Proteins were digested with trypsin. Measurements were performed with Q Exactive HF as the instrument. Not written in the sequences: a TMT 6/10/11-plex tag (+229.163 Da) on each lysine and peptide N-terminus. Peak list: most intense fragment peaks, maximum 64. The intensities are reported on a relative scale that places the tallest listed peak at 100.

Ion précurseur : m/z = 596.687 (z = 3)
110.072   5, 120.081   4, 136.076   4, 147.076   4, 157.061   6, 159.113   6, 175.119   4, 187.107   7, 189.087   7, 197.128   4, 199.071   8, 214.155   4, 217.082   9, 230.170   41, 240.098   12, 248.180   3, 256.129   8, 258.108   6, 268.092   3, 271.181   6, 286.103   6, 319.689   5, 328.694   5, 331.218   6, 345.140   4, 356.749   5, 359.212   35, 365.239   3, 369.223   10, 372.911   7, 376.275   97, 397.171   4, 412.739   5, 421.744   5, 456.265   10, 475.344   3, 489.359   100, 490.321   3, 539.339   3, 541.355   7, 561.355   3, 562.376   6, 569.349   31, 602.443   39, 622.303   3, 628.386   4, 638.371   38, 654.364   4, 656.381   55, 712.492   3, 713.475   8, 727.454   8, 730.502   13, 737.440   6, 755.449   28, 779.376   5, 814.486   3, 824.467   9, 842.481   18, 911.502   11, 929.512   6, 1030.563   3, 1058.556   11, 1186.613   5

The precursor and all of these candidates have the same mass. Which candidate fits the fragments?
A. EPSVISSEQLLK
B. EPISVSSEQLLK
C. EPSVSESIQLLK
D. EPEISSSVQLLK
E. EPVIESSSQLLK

B, sequence EPISVSSEQLLK.

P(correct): 99%
Marked peaks: SV-CO internal = 159.11, SV internal = 187.11, SE-CO internal = 189.09, SE-H2O internal = 199.07, SE internal = 217.08, tag ion = 230.17, EQ-H2O internal = 240.10, EQ internal = 258.11, a1 = 331.22, SEQ internal = 345.14, b1 = 359.21, y1 = 376.28, b2 = 456.27, y2 = 489.36, a3 = 541.36, b3 = 569.35, y3 = 602.44, a4 = 628.39, b4-H2O = 638.37, b4 = 656.38, y4-H2O = 712.49, y4-NH3 = 713.48, a5 = 727.45, y4 = 730.50, b5-H2O = 737.44, b5 = 755.45, a6 = 814.49, b6-H2O = 824.47, b6 = 842.48, b7-H2O = 911.50, b7 = 929.51, a8 = 1030.56, b8 = 1058.56, b9 = 1186.61